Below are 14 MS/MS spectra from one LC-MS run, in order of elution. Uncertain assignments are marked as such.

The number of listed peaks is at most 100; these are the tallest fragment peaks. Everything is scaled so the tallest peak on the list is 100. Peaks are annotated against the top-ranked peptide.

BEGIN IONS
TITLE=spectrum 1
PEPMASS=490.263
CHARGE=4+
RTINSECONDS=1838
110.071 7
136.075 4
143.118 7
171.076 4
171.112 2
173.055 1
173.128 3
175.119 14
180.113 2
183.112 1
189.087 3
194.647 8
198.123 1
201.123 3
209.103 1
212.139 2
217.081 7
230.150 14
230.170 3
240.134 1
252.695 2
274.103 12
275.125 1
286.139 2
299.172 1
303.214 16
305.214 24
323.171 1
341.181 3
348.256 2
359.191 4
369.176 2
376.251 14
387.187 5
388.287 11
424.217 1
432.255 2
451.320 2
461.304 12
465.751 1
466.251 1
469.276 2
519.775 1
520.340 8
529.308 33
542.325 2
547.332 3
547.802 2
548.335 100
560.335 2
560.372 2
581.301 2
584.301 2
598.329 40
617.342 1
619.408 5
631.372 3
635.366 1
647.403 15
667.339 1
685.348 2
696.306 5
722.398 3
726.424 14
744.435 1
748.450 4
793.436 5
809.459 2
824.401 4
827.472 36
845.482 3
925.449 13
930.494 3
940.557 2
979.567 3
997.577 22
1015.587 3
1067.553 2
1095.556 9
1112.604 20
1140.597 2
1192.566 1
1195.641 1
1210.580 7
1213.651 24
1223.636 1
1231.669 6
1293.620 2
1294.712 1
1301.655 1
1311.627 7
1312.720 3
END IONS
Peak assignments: nothing assigned
Rank 1: no reliable match
Neutral mass: 1957.023 Da

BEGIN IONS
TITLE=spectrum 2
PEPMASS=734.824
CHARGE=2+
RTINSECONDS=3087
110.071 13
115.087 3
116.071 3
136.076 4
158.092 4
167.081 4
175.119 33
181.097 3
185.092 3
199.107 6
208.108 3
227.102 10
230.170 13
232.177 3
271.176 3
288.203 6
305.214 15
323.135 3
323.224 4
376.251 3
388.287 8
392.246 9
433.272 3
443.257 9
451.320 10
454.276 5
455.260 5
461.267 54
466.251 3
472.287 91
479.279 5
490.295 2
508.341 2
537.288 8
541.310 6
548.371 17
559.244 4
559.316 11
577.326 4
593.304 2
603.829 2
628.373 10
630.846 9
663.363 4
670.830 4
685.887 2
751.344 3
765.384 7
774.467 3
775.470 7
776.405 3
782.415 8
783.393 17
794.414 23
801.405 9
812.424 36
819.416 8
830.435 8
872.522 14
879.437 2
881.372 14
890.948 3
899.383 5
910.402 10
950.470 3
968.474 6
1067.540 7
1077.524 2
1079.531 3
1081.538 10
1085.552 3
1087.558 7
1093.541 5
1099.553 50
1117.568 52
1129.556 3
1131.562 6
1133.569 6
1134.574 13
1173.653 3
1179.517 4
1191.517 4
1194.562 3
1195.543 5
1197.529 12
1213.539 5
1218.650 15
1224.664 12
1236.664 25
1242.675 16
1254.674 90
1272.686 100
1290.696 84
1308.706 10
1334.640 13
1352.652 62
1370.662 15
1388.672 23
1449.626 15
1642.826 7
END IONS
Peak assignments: 175.119 y1 +R; 288.203 y2 +L; 472.287 y4 +PS; 910.402 y8; 392.246 b1 +[TMTpro]-S; 559.244 b2 +S[Phospho]; 158.092 y1-17; 271.176 y2-17; 454.276 y4-18; 455.260 y4-17; 541.310 y5-98; 812.424 y8-98; 461.267 b2-98; 899.383 b6-98; 305.214 intact tag
Rank 1: [TMTpro]-SS[Phospho]PSSS[Phospho]PSLR
ID confidence: tentative, 60%
Next best: [TMTpro]-SS[Phospho]PSS[Phospho]SPSLR, doubtful, 30%; [TMTpro]-SS[Phospho]PS[Phospho]SSPSLR, doubtful, 10%
Protein match: Protein Aster-A (Gramd1a, Q3KR56); Neutral mass: 1467.633 Da

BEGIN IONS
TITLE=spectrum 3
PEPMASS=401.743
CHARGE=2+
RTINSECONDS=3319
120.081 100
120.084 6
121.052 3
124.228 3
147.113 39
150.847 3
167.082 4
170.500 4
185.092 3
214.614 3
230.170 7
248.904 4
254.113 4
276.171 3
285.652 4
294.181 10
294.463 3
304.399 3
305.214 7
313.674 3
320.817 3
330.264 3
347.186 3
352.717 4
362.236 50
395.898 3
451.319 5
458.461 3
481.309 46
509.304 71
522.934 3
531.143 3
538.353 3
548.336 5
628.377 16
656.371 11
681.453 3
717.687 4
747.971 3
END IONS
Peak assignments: nothing assigned
Rank 1: no peptide assigned
Neutral mass: 801.471 Da

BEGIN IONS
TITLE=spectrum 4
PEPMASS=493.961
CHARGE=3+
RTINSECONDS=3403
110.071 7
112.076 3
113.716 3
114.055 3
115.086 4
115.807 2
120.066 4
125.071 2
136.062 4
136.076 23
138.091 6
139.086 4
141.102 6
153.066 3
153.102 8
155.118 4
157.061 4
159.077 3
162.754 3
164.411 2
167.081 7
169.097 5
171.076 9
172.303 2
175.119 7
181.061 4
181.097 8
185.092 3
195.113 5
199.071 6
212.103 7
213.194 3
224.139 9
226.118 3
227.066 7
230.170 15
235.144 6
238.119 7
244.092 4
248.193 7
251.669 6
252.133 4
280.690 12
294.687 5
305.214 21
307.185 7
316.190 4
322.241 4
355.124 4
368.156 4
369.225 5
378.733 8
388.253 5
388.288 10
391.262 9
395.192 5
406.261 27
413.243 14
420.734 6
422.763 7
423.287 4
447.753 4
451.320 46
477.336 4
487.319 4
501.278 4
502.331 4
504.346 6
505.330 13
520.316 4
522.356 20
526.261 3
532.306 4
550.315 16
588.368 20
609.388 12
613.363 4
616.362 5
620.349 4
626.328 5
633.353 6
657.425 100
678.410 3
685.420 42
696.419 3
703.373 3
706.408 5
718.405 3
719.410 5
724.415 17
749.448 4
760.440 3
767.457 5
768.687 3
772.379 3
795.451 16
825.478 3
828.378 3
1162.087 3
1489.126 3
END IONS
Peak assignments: nothing assigned
Rank 1: unknown
Neutral mass: 1478.861 Da

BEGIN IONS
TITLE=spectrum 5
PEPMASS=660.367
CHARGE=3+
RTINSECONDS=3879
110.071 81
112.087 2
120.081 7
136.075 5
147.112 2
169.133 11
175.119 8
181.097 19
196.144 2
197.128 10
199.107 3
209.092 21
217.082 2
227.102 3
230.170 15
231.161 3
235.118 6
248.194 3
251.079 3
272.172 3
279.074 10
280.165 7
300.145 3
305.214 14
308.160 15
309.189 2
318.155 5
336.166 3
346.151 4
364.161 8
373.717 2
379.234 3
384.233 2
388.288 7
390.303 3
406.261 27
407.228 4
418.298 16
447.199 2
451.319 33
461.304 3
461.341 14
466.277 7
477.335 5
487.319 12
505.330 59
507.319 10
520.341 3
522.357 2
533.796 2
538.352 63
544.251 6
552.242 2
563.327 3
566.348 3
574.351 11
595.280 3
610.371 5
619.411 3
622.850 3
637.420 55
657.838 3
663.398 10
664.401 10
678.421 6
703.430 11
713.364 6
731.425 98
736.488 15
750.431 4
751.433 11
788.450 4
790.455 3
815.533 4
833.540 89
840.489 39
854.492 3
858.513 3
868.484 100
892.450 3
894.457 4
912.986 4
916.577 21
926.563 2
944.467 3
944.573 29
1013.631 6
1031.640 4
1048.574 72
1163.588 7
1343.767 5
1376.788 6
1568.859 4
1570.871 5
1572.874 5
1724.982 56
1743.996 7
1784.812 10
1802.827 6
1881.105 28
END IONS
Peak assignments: 451.319 y1 +K[TMTpro]; 538.352 y2 +S; 637.420 y3 +V; 736.488 y4 +V; 833.540 y5 +P; 406.261 b1 +[TMTpro]-T; 505.330 b2 +V; 731.425 b4 +PE; 868.484 b5 +H; 520.341 y2-18; 619.411 y3-18; 815.533 y5-18; 916.577 y6-98; 1013.631 y7-98; 507.319 y7-98(2+); 1376.788 y10-98; 487.319 b2-18; 1048.574 b7-98; 622.850 b9-98(2+); 1343.767 b10-98; 477.335 a2; 703.430 a4; 840.489 a5; 169.133 int. VP-28; 197.128 int. VP; 199.107 int. PE-28; 209.092 int. PE-18; 227.102 int. PE; 235.118 int. HP; 251.079 int. PT[Phospho]-28; 279.074 int. PT[Phospho]; 346.151 int. PEH-18; 364.161 int. PEH; 110.071 immonium H; 305.214 intact tag
Rank 1: [TMTpro]-TVPEHPT[Phospho]PVVSK[TMTpro]
ID confidence: confident, 99%
Share of listed intensity explained: 67%; Protein match: Inward rectifier potassium channel 13 (Kcnj13, O70617); Neutral mass: 1978.079 Da; Order not fixed by the main ion series: P3-E4, P6-T7

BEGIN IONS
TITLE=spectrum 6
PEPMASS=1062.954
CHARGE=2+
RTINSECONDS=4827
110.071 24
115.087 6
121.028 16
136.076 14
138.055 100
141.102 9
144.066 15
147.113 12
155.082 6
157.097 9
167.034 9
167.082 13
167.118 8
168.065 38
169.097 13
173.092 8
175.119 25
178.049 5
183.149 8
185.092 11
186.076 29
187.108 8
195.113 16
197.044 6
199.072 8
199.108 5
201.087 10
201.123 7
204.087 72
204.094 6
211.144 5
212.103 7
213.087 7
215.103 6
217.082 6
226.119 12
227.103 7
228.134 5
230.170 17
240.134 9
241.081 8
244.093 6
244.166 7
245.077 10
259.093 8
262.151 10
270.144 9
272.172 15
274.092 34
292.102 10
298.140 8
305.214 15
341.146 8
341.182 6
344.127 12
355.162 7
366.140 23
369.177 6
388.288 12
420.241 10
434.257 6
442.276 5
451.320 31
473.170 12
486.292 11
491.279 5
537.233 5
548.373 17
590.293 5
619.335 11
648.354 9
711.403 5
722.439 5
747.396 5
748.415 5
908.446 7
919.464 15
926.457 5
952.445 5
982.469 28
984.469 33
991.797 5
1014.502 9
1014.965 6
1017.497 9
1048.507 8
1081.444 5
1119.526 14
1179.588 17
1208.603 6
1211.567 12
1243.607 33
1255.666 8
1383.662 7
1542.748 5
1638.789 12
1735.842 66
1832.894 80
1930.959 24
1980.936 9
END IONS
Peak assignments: nothing assigned
Rank 1: unidentified
Neutral mass: 2123.893 Da

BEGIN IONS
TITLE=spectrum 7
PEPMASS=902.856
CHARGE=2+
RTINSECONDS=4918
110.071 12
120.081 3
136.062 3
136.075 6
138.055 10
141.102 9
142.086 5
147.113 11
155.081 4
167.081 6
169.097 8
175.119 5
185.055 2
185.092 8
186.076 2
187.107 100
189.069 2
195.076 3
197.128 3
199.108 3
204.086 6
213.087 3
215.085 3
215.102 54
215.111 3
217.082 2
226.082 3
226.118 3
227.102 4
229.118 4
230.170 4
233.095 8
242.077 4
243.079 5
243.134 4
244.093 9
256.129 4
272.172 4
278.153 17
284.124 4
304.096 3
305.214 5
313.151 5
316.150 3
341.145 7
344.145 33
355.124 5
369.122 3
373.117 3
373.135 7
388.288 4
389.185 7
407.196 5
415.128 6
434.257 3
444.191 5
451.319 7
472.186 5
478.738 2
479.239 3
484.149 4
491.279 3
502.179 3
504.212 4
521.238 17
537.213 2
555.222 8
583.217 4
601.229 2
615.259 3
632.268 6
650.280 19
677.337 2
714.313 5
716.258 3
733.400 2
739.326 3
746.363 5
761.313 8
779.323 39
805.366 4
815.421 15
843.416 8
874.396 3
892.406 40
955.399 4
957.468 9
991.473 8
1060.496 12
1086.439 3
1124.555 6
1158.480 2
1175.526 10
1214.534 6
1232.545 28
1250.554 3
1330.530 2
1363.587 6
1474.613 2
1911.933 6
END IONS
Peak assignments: nothing assigned
Rank 1: unknown
Neutral mass: 1803.697 Da

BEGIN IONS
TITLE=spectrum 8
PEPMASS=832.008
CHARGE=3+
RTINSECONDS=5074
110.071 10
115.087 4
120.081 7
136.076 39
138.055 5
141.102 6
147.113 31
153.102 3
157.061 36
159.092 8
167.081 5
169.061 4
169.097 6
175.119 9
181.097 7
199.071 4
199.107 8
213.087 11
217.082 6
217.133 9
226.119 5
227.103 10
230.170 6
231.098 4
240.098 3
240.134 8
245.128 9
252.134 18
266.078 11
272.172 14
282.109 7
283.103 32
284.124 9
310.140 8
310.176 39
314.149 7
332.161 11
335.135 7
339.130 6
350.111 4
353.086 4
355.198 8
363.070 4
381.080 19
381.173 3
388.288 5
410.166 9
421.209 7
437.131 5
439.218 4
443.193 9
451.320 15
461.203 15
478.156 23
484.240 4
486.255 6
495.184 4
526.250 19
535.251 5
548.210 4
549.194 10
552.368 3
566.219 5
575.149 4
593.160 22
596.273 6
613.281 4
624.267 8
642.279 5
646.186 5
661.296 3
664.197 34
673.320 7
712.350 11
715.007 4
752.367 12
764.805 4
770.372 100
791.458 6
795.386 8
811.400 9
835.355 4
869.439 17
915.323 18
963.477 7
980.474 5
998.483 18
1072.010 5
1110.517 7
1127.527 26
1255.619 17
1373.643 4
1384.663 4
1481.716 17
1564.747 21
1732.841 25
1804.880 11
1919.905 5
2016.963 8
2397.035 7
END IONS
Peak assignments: nothing assigned
Rank 1: unknown
Neutral mass: 2493.002 Da

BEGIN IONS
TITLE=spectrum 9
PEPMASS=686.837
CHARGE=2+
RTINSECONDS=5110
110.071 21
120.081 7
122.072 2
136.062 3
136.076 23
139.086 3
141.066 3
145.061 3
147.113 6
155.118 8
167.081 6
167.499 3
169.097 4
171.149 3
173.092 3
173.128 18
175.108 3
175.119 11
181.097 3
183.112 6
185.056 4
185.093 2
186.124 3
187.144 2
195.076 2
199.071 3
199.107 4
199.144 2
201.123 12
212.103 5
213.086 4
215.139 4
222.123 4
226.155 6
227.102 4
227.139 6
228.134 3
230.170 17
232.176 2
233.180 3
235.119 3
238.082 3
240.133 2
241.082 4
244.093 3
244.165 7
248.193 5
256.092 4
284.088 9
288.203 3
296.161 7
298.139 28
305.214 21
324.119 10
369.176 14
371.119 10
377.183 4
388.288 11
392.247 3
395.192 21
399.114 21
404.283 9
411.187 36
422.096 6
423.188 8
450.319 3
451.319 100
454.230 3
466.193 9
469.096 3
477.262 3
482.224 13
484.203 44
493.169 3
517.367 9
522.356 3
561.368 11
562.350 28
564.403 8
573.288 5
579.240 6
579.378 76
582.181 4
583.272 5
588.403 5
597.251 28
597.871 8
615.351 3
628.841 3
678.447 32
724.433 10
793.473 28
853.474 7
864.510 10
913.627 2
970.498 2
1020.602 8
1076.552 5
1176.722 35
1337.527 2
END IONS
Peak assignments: 451.319 y1 +K[TMTpro]; 579.378 y2 +Q; 678.447 y3 +V; 793.473 y4 +D; 864.510 y5 +A; 227.139 b2 +[Acetyl]-AL; 561.368 y2-18; 562.350 y2-17; 296.161 b3-98; 411.187 b4-98; 482.224 b5-98; 597.251 b6-98; 199.144 a2; 469.096 int. S[Phospho]DAD; 305.214 intact tag
Rank 1: [Acetyl]-ALS[Phospho]DADVQK[TMTpro]
ID confidence: confident, 98%
Share of listed intensity explained: 40%; Protein match: V-type proton ATPase subunit E 1 (Atp6v1e1, Q6PCU2); Neutral mass: 1371.659 Da; Order not fixed by the main ion series: A1-L2, S3-D4

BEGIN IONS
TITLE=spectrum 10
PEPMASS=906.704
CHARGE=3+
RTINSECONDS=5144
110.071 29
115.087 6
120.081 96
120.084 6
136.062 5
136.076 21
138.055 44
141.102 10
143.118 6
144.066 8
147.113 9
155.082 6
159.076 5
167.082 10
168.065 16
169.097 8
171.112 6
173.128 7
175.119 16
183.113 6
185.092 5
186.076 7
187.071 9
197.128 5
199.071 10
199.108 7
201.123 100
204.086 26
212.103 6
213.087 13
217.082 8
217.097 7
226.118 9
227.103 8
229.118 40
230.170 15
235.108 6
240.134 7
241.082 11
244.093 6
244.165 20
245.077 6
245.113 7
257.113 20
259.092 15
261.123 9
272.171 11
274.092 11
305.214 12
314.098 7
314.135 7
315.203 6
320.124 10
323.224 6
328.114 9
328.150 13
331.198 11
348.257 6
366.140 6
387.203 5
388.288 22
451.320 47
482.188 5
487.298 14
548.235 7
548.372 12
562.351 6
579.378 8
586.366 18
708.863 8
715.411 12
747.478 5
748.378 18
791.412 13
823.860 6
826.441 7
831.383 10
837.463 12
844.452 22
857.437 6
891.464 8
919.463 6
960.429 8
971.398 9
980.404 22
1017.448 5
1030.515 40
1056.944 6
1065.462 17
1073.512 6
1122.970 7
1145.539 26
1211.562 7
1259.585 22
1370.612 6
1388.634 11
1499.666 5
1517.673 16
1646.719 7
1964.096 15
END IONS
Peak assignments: nothing assigned
Rank 1: unassigned
Neutral mass: 2717.090 Da

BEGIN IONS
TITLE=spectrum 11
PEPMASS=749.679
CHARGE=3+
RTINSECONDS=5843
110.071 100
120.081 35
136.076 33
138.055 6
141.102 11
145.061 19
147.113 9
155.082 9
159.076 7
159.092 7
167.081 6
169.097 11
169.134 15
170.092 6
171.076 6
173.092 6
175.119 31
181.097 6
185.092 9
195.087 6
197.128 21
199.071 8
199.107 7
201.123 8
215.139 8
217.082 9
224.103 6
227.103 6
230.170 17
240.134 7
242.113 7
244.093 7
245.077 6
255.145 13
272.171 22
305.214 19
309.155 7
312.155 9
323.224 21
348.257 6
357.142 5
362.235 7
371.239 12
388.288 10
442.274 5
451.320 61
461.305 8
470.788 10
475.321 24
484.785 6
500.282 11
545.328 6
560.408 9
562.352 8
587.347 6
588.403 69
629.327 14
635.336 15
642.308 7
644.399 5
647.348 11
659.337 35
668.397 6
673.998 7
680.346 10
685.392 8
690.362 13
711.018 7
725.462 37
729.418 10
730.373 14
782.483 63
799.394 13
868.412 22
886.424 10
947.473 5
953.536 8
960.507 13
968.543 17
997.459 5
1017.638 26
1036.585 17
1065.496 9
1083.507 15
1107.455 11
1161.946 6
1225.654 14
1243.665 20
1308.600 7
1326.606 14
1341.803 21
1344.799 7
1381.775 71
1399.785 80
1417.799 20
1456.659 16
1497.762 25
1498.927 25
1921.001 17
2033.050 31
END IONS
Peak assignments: 175.119 y1 +R; 272.171 y2 +P; 371.239 y3 +V; 500.282 y4 +E; 629.327 y5 +E; 730.373 y6 +T; 362.235 b1 +[TMTpro]-G; 475.321 b2 +L; 588.403 b3 +L; 725.462 b4 +H; 782.483 b5 +G; 484.785 b6(2+) +W; 255.145 y2-17; 799.394 y7-98; 886.424 y8-98; 560.408 a3; 110.071 immonium H; 159.092 immonium W; 305.214 intact tag
Rank 1: [TMTpro]-GLLHGWS[Phospho]QSS[Phospho]TEEVPR
ID confidence: leaning, 80%
Next best: [TMTpro]-GLLHGWS[Phospho]QS[Phospho]STEEVPR, doubtful, 10%; [TMTpro]-GLLHGWSQS[Phospho]S[Phospho]TEEVPR, doubtful, 5%
Protein match: Sorbin and SH3 domain-containing protein 2 (Sorbs2, O35413); Neutral mass: 2246.015 Da

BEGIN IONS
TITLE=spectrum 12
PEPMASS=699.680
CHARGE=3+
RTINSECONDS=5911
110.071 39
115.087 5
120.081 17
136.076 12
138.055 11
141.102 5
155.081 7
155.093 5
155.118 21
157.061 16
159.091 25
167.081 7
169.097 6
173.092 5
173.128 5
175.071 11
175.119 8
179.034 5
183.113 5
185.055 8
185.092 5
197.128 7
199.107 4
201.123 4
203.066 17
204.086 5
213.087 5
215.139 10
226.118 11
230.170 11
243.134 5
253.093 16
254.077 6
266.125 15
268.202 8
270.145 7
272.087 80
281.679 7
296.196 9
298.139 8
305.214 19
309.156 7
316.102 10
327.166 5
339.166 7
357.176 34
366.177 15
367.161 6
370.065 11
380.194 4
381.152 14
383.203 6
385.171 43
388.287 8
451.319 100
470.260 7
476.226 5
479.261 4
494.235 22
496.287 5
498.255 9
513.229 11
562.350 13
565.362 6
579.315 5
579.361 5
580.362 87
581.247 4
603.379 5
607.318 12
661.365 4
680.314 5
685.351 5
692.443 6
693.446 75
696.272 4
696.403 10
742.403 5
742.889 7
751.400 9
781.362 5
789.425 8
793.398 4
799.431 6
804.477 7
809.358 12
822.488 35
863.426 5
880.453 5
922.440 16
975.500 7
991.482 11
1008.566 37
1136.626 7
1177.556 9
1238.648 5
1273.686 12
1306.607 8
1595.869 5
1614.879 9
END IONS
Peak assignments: nothing assigned
Rank 1: no confident match
Neutral mass: 2096.018 Da

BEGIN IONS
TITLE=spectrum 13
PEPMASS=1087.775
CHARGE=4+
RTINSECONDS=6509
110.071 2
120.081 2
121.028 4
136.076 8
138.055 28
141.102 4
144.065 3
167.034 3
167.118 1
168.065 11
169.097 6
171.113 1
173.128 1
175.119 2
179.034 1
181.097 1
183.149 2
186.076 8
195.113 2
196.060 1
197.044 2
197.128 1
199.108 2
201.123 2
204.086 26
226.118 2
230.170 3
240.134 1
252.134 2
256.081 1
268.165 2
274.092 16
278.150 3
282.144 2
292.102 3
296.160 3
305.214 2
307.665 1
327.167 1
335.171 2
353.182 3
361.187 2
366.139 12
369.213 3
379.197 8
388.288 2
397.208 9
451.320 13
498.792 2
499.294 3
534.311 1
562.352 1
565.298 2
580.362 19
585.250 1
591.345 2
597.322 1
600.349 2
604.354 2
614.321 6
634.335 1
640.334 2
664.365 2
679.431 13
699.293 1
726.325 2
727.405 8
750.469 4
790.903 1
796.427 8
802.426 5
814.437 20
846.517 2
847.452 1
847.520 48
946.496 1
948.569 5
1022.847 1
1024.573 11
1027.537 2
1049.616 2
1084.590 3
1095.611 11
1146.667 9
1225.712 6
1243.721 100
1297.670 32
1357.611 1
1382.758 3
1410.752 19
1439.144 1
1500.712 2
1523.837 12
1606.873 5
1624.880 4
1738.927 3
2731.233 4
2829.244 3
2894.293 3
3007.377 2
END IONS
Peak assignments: 451.320 y1 +K[TMTpro]; 580.362 y2 +E; 679.431 y3 +V; 750.469 y4 +A; 847.520 y5 +P; 948.569 y6 +T; 1049.616 y7 +T; 1146.667 y8 +P; 1243.721 y9 +P; 499.294 b2 +[TMTpro]-GH; 614.321 b3 +D; 307.665 b3(2+); 727.405 b4 +L; 814.437 b5 +S; 1024.573 b7 +PL; 1095.611 b8 +A; 1297.670 b10 +SD; 1410.752 b11 +I; 1523.837 b12 +L; 1624.880 b13 +T; 1738.927 b14 +N; 562.352 y2-18; 1225.712 y9-18; 796.427 b5-18; 640.334 b10-18(2+); 1606.873 b13-18; 2731.233 b24-98; 2894.293 b25-98; 3007.377 b26-98; 1382.758 a11; 141.102 int. PA-28; 167.118 int. PP-28; 169.097 int. PA; 171.113 int. AV; 173.128 int. LS-28; 181.097 int. PT-18; 195.113 int. PP; 199.108 int. PT; 201.123 int. LS; 268.165 int. PAV; 278.150 int. PPT-18; 296.160 int. PPT; 369.213 int. SPLA; 397.208 int. PPTT; 565.298 int. PPTTPA; 597.322 int. PLASDI; 110.071 immonium H; 136.076 immonium Y; 305.214 intact tag
Rank 1: [TMTpro]-GHDLSPLASDILTNTS[Phospho]GSM[Oxidation]DEGDDYLPPTTPAVEK[TMTpro]
ID confidence: doubtful, 35%
Next best: [TMTpro]-GHDLSPLASDILTNTSGS[Phospho]M[Oxidation]DEGDDYLPPTTPAVEK[TMTpro], doubtful, 35%; [TMTpro]-GHDLSPLASDILTNT[Phospho]SGSM[Oxidation]DEGDDYLPPTTPAVEK[TMTpro], doubtful, 25%
Protein match: Microtubule-associated protein 2 (Map2, P15146); Neutral mass: 4347.071 Da

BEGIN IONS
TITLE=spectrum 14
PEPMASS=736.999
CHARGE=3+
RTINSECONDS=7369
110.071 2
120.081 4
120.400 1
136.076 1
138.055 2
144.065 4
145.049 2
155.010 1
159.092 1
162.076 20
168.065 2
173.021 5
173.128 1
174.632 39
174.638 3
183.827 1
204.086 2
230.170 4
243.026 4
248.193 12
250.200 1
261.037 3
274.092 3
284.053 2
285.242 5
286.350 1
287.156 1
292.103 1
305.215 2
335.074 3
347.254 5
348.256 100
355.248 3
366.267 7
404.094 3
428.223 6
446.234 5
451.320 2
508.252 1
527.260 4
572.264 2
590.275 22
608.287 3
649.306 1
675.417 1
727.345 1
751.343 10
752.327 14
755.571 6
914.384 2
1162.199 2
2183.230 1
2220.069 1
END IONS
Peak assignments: nothing assigned
Rank 1: no reliable match
Neutral mass: 2207.975 Da

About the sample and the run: Sample origin: Rattus norvegicus. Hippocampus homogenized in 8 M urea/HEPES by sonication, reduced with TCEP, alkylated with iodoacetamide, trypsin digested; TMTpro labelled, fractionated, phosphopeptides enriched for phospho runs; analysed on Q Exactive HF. Experimental condition: material: hippocampus; time: young adult (8 weeks old at start); extract: phosphopeptide enrichment; tmt mix: ethanol gavage and water gavage rats; fraction: 3. Protease used: trypsin. Acquired on Q Exactive HF.